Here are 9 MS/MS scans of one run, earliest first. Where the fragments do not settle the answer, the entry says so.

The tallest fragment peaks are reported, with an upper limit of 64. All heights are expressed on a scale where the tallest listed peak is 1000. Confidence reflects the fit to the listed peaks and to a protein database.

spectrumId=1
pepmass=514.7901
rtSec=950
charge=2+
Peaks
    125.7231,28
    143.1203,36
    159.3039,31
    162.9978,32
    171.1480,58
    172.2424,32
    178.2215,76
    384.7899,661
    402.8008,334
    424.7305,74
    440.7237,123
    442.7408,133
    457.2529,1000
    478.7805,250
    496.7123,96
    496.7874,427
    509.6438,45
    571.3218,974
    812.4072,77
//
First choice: no peptide assigned

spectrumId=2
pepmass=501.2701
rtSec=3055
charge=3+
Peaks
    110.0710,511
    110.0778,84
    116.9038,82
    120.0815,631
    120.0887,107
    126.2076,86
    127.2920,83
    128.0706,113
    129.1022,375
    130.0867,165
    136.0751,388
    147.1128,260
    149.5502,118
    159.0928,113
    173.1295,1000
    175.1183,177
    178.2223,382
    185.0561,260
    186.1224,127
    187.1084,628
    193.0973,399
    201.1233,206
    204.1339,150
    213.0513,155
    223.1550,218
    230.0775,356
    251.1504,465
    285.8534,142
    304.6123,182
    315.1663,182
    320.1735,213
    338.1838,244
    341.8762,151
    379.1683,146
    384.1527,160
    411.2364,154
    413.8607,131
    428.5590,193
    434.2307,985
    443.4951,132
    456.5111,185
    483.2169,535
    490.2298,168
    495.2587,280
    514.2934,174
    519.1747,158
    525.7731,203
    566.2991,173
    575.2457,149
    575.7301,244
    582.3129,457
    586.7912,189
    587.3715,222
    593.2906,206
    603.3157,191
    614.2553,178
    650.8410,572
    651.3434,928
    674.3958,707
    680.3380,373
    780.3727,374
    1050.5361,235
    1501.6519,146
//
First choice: SLHLDNFSNRIGK as its M+1 isotope
Probability: 0.99
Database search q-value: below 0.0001; Residues the ladder does not order: S1-L2, N9-I11
Peak identities: Imm-H = 110.0710; Imm-F = 120.0815; y1-H2O = 129.1022; y1-NH3 = 130.0867; y1 = 147.1128; a2 = 173.1295; y2-H2O = 186.1224; y2-NH3 = 187.1084; b2 = 201.1233; y2 = 204.1339; int(LH-CO) = 223.1550; int(DN) = 230.0775; int(LH) = 251.1504; b3-H2O = 320.1735; b3 = 338.1838; y7 2+ = 411.2364; y11 3+ = 434.2307; int(LDNF) = 490.2298; p-NH3 3+ = 495.2587; y9 2+ = 525.7731; b5 = 566.2991; y10 2+ = 582.3129; y5 = 587.3715; y11 2+ = 650.8410; y11 2+ M+1 = 651.3434; y6 = 674.3958; b6 = 680.3380; y9 = 1050.5361

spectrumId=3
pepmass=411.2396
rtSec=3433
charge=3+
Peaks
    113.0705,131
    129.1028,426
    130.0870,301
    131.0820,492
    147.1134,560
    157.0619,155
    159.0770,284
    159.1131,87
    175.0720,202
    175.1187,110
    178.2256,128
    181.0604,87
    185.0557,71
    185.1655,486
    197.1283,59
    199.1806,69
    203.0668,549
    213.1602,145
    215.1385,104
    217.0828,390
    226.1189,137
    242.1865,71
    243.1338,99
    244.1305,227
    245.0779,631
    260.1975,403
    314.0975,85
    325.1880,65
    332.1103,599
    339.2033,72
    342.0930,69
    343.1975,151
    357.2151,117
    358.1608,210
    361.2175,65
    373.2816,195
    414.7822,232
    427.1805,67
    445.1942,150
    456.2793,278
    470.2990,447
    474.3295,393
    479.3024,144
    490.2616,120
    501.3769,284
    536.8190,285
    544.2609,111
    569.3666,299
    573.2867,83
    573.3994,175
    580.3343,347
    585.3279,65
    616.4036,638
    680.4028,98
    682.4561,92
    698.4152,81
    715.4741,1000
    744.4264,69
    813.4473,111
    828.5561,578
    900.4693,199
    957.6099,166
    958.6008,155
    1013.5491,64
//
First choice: ASDELVDKIIK as its M+1 isotope
Probability: 0.99
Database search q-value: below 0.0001; Residues the ladder does not order: none
Peak identities: y1-H2O = 129.1028; y1-NH3 = 130.0870; a2 = 131.0820; y1 = 147.1134; b2 = 159.0770; int(SD-CO) = 175.0720; int(SD-H2O) = 185.0557; int(LV-CO) = 185.1655; int(SD) = 203.0668; int(LV) = 213.1602; int(EL-CO) = 215.1385; int(DE-CO) = 217.0828; y2-H2O = 242.1865; int(EL) = 243.1338; int(DK) = 244.1305; int(DE) = 245.0779; y2 = 260.1975; int(SDE-H2O) = 314.0975; int(SDE) = 332.1103; int(VDK) = 343.1975; int(DKI) = 357.2151; int(DEL) = 358.1608; y3 = 373.2816; y7 2+ = 414.7822; int(SDEL) = 445.1942; int(LVDK) = 456.2793; y8-H2O 2+ = 470.2990; y8 2+ = 479.3024; y4 = 501.3769; y9 2+ = 536.8190; y10 2+ = 580.3343; y5 = 616.4036; y6 = 715.4741; y7 = 828.5561

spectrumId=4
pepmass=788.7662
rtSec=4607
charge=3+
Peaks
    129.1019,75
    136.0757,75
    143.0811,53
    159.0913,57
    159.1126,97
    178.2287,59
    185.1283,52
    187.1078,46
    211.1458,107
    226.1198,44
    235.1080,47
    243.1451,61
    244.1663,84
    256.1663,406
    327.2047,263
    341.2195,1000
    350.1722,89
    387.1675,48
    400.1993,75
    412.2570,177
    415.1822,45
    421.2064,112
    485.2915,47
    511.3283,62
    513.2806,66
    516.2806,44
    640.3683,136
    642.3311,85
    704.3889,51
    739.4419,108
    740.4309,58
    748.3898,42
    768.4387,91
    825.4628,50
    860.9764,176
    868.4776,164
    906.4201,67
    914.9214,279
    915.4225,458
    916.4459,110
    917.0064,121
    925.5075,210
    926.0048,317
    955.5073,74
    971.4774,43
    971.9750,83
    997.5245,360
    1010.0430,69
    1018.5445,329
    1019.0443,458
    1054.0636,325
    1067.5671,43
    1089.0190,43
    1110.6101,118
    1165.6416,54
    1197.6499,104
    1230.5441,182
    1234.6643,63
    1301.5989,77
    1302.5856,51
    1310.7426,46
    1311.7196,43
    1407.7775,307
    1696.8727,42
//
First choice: AAIAWEANKPLSIEEVEVAPPK as its M+2 isotope
Probability: 0.99
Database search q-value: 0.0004; Residues the ladder does not order: P21-K22
Peak identities: y1-H2O = 129.1019; b2 = 143.0811; Imm-W = 159.0913; int(AI) = 185.1283; int(PL) = 211.1458; int(NK) = 243.1451; y2 = 244.1663; b3 = 256.1663; b4 = 327.2047; y3 = 341.2195; int(AWE) = 387.1675; y4 = 412.2570; a5 = 485.2915; y5 = 511.3283; b5 = 513.2806; y6 = 640.3683; b6 = 642.3311; y13 2+ = 704.3889; y7 = 739.4419; y14 2+ = 768.4387; y15 2+ = 825.4628; y16 2+ = 860.9764; y8 = 868.4776; y17 2+ = 925.5075; y17 2+ M+1 = 926.0048; b9 = 955.5073; y9 = 997.5245; y18-NH3 2+ = 1010.0430; y18 2+ = 1018.5445; y18 2+ M+1 = 1019.0443; y19 2+ = 1054.0636; y10 = 1110.6101; b11 = 1165.6416; y11 = 1197.6499; b12-H2O = 1234.6643; y12 = 1310.7426; y13 = 1407.7775

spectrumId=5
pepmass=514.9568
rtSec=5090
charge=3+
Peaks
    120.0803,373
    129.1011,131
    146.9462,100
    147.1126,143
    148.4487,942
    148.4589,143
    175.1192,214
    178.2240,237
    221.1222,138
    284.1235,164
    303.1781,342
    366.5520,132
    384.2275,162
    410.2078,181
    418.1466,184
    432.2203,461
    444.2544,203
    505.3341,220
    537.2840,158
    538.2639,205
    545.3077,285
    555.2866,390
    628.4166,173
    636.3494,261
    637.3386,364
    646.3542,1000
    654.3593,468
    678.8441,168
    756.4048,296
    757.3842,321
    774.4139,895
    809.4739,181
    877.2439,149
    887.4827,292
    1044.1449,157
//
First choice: QGLQQVLQTLEQR as its M+2 isotope
Probability: 0.99
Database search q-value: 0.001; Residues the ladder does not order: Q1-Q5
Peak identities: y1 = 175.1192; y2 = 303.1781; b4-NH3 = 410.2078; y3 = 432.2203; y7 2+ = 444.2544; b5-H2O = 537.2840; b5-NH3 = 538.2639; y4 = 545.3077; b5 = 555.2866; b6-H2O = 636.3494; b6-NH3 = 637.3386; y5 = 646.3542; b6 = 654.3593; y6-H2O = 756.4048; y6-NH3 = 757.3842; y6 = 774.4139

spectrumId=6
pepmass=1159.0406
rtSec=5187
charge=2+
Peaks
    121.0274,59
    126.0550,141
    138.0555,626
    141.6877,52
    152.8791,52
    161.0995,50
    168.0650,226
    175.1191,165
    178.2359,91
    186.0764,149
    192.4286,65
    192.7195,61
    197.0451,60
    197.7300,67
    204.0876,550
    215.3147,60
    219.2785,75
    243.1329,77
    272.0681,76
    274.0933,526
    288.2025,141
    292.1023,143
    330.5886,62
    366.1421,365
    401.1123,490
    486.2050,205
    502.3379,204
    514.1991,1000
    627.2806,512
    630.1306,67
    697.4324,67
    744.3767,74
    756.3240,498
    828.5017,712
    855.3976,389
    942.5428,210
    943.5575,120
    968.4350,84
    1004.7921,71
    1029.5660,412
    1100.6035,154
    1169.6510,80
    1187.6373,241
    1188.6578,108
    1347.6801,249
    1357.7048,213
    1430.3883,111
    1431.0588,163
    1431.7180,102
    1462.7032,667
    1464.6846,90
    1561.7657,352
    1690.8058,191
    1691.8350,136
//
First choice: C(cam)Q(-nh3)EILEVDC(cam)SASNPTQTLLR
Probability: 0.40
Peak identities: y1 = 175.1191; int(EI) = 243.1329; b2 = 272.0681; y2 = 288.2025; b3 = 401.1123; a4 = 486.2050; y4 = 502.3379; b4 = 514.1991; b5 = 627.2806; b6 = 756.3240; y7 = 828.5017; b7 = 855.3976; y8 = 942.5428; y9 = 1029.5660; y10 = 1100.6035; y11 = 1187.6373; y12 = 1347.6801; y13 = 1462.7032; y14 = 1561.7657; y15 = 1690.8058

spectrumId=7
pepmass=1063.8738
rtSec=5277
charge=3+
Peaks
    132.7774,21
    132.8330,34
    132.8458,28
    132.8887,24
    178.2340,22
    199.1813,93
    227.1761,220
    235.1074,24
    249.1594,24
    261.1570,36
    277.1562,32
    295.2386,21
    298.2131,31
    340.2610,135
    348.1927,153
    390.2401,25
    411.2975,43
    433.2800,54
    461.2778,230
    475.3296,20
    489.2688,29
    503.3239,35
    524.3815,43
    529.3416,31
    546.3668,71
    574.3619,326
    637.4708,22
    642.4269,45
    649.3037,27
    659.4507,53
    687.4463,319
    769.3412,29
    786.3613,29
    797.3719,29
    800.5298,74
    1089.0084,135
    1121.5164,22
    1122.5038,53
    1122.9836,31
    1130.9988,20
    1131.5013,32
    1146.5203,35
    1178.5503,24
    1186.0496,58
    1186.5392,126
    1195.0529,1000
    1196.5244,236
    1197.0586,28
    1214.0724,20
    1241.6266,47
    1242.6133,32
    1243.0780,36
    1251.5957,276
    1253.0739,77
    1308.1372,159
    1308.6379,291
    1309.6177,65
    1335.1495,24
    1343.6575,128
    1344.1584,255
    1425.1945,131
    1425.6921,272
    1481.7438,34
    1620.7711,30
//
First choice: LLIYAILPDGEVVGDSARYEVEHC(cam)LDNK as its M+1 isotope
Probability: 0.90
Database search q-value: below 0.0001; Residues the ladder does not order: G10-D15, S16-E22, L25-D26, N27-K28
Peak identities: a2 = 199.1813; b2 = 227.1761; int(YA) = 235.1074; int(IY-CO) = 249.1594; y2 = 261.1570; int(IY) = 277.1562; int(AIL) = 298.2131; b3 = 340.2610; int(IYA) = 348.1927; int(LIY) = 390.2401; int(LIYA) = 461.2778; a4 = 475.3296; y4 = 489.2688; b4 = 503.3239; a5 = 546.3668; b5 = 574.3619; y5 = 649.3037; a6 = 659.4507; b6 = 687.4463; y6-NH3 = 769.3412; y6 = 786.3613; b7 = 800.5298; y19 2+ = 1089.0084; y20 2+ = 1146.5203; y21-H2O 2+ = 1186.0496; y21-NH3 2+ = 1186.5392; y21 2+ = 1195.0529; y22-NH3 2+ = 1243.0780; y22 2+ = 1251.5957; y23 2+ = 1308.1372; y23 2+ M+1 = 1308.6379; y24-NH3 2+ = 1335.1495; y24 2+ = 1343.6575; y24 2+ M+1 = 1344.1584; y25 2+ = 1425.1945; y25 2+ M+1 = 1425.6921; y26 2+ = 1481.7438; y13 = 1620.7711

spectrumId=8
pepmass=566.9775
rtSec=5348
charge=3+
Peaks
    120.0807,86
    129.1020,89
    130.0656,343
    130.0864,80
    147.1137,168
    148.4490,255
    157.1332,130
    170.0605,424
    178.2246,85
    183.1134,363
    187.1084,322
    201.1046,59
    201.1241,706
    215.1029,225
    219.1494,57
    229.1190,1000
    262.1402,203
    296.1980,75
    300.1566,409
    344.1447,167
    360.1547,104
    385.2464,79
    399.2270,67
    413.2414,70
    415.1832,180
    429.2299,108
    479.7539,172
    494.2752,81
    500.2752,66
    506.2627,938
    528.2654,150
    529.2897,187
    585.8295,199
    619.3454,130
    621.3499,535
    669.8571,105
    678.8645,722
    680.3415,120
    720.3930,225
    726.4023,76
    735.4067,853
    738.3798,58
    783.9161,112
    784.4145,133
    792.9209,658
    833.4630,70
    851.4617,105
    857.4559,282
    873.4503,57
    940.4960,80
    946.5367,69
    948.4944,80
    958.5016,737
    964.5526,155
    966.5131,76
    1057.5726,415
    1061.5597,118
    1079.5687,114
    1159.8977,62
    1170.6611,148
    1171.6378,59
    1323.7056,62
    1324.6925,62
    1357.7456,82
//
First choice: LDLDALVTHTLPFDK as its M+1 isotope
Probability: 0.99
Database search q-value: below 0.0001; Residues the ladder does not order: P12-F13
Peak identities: Imm-F = 120.0807; y1-H2O = 129.1020; y1-NH3 = 130.0864; y1 = 147.1137; a2 = 201.1241; b2 = 229.1190; y2 = 262.1402; int(LDA) = 300.1566; int(DLD) = 344.1447; int(PFD) = 360.1547; int(ALVT) = 385.2464; int(DALV) = 399.2270; int(LDAL) = 413.2414; int(DLDA) = 415.1832; y7 2+ = 429.2299; y8 2+ = 479.7539; a5 = 500.2752; y4 = 506.2627; b5 = 528.2654; y9 2+ = 529.2897; y10 2+ = 585.8295; y5 = 619.3454; y11 2+ = 621.3499; y12-H2O 2+ = 669.8571; y12 2+ = 678.8645; y6 = 720.3930; y13-H2O 2+ = 726.4023; y13 2+ = 735.4067; y14-H2O 2+ = 783.9161; y14-NH3 2+ = 784.4145; y14 2+ = 792.9209; y7 = 857.4559; y8-H2O = 940.4960; y8 = 958.5016; y9 = 1057.5726; b10-H2O = 1061.5597; b10 = 1079.5687; y10 = 1170.6611

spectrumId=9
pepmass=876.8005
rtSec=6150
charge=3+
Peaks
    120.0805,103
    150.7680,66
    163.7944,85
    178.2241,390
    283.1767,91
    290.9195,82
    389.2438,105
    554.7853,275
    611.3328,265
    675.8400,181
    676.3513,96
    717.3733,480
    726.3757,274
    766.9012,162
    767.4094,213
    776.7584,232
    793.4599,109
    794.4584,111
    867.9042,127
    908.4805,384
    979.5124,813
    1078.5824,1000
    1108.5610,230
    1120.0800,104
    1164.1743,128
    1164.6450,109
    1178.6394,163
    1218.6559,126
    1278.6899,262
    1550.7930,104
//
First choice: (+26)-QKPQITEEQLETVVADFSGLLEK
Probability: 0.35
Peak identities: Imm-F = 120.0805; b2 = 283.1767; y3 = 389.2438; b9 2+ = 554.7853; b10 2+ = 611.3328; b11 2+ = 675.8400; b12-H2O 2+ = 717.3733; b12 2+ = 726.3757; b13-H2O 2+ = 766.9012; b13-H2O 2+ M+1 = 767.4094; y7 = 793.4599; y7 M+1 = 794.4584; y8 = 908.4805; y9 = 979.5124; y10 = 1078.5824; b9 = 1108.5610; y12 = 1278.6899; b13 = 1550.7930

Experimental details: Proteolysis was carried out with trypsin. Spectra were acquired by HCD fragmentation; the instrument was Orbitrap Fusion Lumos.